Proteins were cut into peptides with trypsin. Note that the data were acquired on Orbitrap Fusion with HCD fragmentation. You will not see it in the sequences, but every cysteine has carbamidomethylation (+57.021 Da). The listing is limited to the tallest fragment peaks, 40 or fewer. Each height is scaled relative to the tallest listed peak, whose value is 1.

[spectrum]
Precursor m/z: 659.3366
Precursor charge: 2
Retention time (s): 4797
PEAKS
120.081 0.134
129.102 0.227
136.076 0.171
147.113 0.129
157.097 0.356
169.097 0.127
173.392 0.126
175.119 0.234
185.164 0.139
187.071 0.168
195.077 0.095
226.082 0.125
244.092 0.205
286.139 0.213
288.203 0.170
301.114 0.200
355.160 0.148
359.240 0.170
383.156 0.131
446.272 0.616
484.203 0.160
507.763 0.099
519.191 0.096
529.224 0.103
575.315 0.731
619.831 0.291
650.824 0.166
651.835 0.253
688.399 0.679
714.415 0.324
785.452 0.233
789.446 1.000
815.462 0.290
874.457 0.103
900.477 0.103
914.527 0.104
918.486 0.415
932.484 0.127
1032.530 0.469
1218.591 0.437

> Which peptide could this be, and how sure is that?
  VGENETLESALR (99%)

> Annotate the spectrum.
| m/z | ion |
|---|---|
| 789.446 | y7 |
| 575.315 | y5 |
| 688.399 | y6 |
| 446.272 | y4 |
| 1032.530 | y9 |
| 1218.591 | y11 |
| 918.486 | y8 |
| 157.097 | b2 |
| 175.119 | y1 |
| 129.102 | a2 |
| 286.139 | b3 |
| 244.092 | internal EN |
| 301.114 | internal GEN |
| 288.203 | y2 |
| 359.240 | y3 |
| 187.071 | internal GE |
| 650.824 | precursor-NH3^2+ |
| 383.156 | b4-NH3 |
| 226.082 | internal EN-H2O |
| 900.477 | y8-H2O |
| 529.224 | b5 |
| 507.763 | y9-H2O^2+ |

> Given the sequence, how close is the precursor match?
The theoretical m/z is 659.3359, which gives an error of +1.1 ppm.

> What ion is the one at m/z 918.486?
For m/z 918.486, the assignment is y8: the last 8 residues (ETLESALR), charge 1+.

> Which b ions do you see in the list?
b2, b3 and b5.